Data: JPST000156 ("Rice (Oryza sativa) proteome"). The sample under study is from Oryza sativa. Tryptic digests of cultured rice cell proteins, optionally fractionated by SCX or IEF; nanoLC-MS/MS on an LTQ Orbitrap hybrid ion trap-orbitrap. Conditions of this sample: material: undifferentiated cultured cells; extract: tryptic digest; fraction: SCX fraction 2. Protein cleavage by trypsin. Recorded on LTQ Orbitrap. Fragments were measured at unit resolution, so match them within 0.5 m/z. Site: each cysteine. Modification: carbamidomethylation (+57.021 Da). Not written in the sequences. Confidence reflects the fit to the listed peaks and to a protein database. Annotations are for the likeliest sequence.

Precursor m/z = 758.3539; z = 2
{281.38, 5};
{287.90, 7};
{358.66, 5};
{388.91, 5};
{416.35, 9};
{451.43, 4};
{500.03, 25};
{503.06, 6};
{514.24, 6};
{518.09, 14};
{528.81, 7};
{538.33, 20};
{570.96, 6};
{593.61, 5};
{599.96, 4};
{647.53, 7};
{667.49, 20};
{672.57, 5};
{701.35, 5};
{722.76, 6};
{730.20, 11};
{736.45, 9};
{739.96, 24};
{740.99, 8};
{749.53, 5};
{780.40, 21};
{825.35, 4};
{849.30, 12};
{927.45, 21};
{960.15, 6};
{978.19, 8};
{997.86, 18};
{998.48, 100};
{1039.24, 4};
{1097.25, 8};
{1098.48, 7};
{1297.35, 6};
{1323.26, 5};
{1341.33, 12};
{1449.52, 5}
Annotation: {"451.43": "y3", "500.03": "b5-H2O or y8^2", "518.09": "b5", "538.33": "y4", "599.96": "y10^2", "667.49": "y5", "736.45": "b7", "749.53": "p-H2O^2", "780.40": "y6", "849.30": "b8", "927.45": "y7", "978.19": "b9", "998.48": "y8", "1097.25": "y9", "1341.33": "b12"}
Sequences that fit: {"SDDTVAM[+15.9949]IESYLR": 0.99}
Formula: C63H102N16O25S | Mass error: +0.6 ppm | Explained intensity: 61% | Cleavages seen: 9 of 12 | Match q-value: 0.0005